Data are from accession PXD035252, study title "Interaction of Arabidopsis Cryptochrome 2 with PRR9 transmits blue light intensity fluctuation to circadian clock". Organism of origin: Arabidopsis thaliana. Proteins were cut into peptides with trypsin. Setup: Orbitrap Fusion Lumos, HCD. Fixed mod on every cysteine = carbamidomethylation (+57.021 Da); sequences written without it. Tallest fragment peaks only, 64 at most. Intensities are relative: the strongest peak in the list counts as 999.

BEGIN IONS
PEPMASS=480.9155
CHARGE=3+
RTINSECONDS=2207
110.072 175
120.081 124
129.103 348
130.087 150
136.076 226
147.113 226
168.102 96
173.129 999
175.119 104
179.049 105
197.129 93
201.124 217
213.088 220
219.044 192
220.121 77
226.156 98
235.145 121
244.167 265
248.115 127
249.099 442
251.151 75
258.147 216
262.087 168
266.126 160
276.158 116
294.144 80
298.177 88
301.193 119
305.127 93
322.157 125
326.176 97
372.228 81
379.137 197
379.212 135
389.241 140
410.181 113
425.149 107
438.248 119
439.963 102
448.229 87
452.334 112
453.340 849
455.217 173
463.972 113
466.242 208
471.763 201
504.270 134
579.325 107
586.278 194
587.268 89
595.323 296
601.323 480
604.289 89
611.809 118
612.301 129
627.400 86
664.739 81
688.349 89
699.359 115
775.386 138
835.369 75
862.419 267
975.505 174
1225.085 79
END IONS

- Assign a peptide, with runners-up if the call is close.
  * SLQHISSSPDIEK | 99%

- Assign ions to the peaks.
  imm. H: 110.072
y1-H2O: 129.103
y1-NH3: 130.087
y1: 147.113
a2: 173.129
b2: 201.124
y2-H2O: 258.147
y2: 276.158
a3: 301.193
internal-LQH: 379.212
y3: 389.241
a4: 438.248
b4-H2O: 448.229
internal-PDIE: 455.217
b4: 466.242
y4: 504.270
b5: 579.325
y5: 601.323
y11-H2O 2+: 611.809
y11-NH3 2+: 612.301
y6: 688.349
y7: 775.386
y8: 862.419
y9: 975.505

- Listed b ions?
  b2, b4 and b5.

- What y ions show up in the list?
  y1, y2, y3, y4, y5, y6, y7, y8 and y9.

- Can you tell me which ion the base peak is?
  m/z 173.129 is labelled a2, which refers to the first 2 residues (SL), charge 1+, minus CO.